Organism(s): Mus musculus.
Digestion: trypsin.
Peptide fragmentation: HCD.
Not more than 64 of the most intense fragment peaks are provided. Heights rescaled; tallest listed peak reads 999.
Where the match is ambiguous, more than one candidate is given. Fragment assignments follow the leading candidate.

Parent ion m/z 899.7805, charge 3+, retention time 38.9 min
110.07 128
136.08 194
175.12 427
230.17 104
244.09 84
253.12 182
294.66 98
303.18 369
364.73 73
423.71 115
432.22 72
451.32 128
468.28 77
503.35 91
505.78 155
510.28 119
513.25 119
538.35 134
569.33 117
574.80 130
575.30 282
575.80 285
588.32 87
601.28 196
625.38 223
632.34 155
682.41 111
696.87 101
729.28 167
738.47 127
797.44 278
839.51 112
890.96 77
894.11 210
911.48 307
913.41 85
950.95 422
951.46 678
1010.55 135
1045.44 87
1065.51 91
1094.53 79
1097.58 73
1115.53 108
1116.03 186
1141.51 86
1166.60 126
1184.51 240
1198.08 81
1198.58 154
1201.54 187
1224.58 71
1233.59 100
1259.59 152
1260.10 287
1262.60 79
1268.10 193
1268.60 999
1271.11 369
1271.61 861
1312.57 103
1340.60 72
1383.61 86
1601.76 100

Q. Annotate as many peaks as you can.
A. {"136.08": "imm. Y", "175.12": "y1", "294.66": "y4^2", "303.18": "y2", "423.71": "y6^2", "432.22": "y3", "468.28": "b1", "569.33": "b2", "588.32": "y4", "601.28": "y9^2", "682.41": "b3", "797.44": "b4", "894.11": "prec-NH3^3", "911.48": "b5", "950.95": "y16^2", "951.46": "y16^2+i", "1010.55": "b6", "1097.58": "b7", "1115.53": "y19^2", "1116.03": "y19^2+i", "1166.60": "b8-H2O", "1184.51": "y9-NH3", "1198.08": "b18^2", "1198.58": "b18^2+i", "1201.54": "y9", "1312.57": "y10-NH3", "1383.61": "y11-NH3"}

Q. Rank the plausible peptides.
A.
* [TMTpro]-YTIDNVSSLAQPEEEEREQR (99%)